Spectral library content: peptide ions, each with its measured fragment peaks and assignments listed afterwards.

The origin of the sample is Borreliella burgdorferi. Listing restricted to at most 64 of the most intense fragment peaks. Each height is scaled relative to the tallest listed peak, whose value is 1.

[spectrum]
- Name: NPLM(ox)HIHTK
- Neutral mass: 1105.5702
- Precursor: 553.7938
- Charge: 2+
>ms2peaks
(84.08,0.50) "immonium K-NH3"
(86.10,1.00) "immonium L/I"
(87.06,0.10) "a1"
(102.06,0.08)
(110.07,0.33) "immonium H"
(120.08,0.59)
(129.10,0.84) "y1-H2O"
(130.09,0.26) "y1-NH3"
(136.08,0.24)
(147.11,0.46) "y1"
(157.13,0.09)
(178.21,0.09)
(183.15,0.24) "internal PL-CO"
(184.11,0.15) "a2"
(195.08,0.13) "b2-NH3"
(199.18,0.08)
(211.14,0.13) "internal PL"
(212.10,0.15) "b2"
(230.15,0.12) "y2-H2O"
(239.11,0.12) "internal HT"
(240.13,0.10)
(244.17,0.36)
(248.16,0.41) "y2"
(251.15,0.09) "internal HI"
(266.15,0.09)
(276.13,0.10)
(307.18,0.13) "b3-H2O"
(308.16,0.23) "b3-NH3"
(325.19,0.21) "b3"
(326.17,0.10)
(334.19,0.09)
(358.18,0.09) "internal PLM(ox)"
(367.21,0.24) "y3-H2O"
(385.22,0.44) "y3"
(390.22,0.15)
(398.19,0.11) "internal LM(ox)H"
(448.25,0.11) "y7 2+"
(455.77,0.12)
(464.77,0.33) "y8-CH4SO 2+"
(483.76,0.12)
(487.77,0.21) "y8-H2O 2+"
(496.77,0.53) "y8 2+"
(498.30,0.16) "y4"
(504.77,0.14)
(512.79,0.09)
(513.28,0.11)
(515.76,0.12)
(521.79,0.18) "precursor-CH4SO 2+"
(527.76,0.10)
(536.28,0.09)
(536.77,0.14)
(544.79,0.12) "precursor-H2O 2+"
(545.28,0.20) "precursor-NH3 2+"
(569.33,0.11)
(608.32,0.10) "internal PLM(ox)HI"
(609.28,0.09) "b5"
(635.36,0.36) "y5"
(700.39,0.12)
(718.40,0.49) "y6-CH4SO"
(722.37,0.11) "b6"
(764.39,0.09) "y6-H2O"
(782.40,0.43) "y6"
(831.48,0.20) "y7-CH4SO"
(895.48,0.18) "y7"
Confidence: 0.99